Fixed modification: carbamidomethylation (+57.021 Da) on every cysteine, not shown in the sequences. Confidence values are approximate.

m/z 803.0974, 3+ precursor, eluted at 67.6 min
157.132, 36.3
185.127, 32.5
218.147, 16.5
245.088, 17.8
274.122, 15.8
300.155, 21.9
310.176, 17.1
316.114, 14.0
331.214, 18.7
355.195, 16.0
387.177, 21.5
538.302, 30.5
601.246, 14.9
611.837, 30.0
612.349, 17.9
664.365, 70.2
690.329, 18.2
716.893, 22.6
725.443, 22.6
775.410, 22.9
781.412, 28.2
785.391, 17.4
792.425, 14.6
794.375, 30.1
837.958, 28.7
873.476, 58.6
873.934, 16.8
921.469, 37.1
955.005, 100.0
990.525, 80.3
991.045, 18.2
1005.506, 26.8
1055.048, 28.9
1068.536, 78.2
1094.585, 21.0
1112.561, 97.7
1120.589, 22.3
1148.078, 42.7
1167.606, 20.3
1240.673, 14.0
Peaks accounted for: 310.176 -> y2, 664.365 -> y6, 792.425 -> y7, 921.469 -> y8, 1068.536 -> y9, 1167.606 -> y10, 274.122 -> b2, 612.349 -> b5, 725.443 -> b6, 1240.673 -> b11, 538.302 -> b10-H2O 2+, 611.837 -> b11-H2O 2+, 355.195 -> int(PSAV)
Call: ICIKPLPPSSFVFEQPSAVYK
Chance of being right: 90%
Close rivals: none found
Mods: only the fixed ones; Monoisotopic mass: 2406.2657 Da; Share of listed intensity explained: 31%; Bonds covered: 9 of 20; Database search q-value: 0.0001; Species: Toxoplasma gondii; Precursor neutral mass: 2406.270 Da; Order taken from the database: I1-C2, I3-P5, P7-F11, P16-V19, Y20-K21

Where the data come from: Sample source (organism): Toxoplasma gondii ME49. Sample conditions: extract: streptavidin enrichment of biotinylated proteins, in-gel tryptic digest. Proteolysis was carried out with trypsin.